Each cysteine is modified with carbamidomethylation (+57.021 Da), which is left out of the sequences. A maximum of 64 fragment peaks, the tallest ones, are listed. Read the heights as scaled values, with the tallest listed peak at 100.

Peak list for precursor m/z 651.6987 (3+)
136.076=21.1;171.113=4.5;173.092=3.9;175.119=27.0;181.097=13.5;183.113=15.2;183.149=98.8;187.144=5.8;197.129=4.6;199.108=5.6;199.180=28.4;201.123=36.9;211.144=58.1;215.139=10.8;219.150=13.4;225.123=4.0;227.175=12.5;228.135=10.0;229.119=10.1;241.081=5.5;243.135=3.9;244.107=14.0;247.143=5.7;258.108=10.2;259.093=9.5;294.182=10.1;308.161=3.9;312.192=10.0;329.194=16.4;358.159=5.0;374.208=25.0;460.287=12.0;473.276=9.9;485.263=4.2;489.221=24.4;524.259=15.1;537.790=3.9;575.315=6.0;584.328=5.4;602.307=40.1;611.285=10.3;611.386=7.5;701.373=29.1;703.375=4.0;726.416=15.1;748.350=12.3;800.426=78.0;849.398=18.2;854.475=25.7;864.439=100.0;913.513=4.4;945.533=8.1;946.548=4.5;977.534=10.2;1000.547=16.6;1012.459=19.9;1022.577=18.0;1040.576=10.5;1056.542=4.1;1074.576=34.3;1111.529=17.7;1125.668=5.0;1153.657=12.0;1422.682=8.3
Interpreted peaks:
175.119  y1
460.287  y4
575.315  y5
703.375  y6
800.426  y7
913.513  y8
1000.547  y9
611.386  b5
726.416  b6
854.475  b7
1040.576  b9
1153.657  b10
329.194  y3-H2O
1125.668  a10
Peptide: VRELLDQVSLPQDLATR, probability 98%
Elemental formula: C84H145N25O28; Error: +2.7 ppm; Bonds covered: 10 of 16; Measured neutral mass: 1952.074 Da
Further peaks fit a co-eluting peptide: EVPIYVLCPGR/2 at m/z 651.85, with b2 229.119, y4 489.221, y5 602.307, y6 701.373, y7 864.439, y9 1074.576

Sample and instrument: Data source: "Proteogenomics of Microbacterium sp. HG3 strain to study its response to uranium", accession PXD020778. Sample: Microbacterium sp. The sample: strain: HG3. The digesting enzyme was trypsin. Instrument used: Q Exactive HF.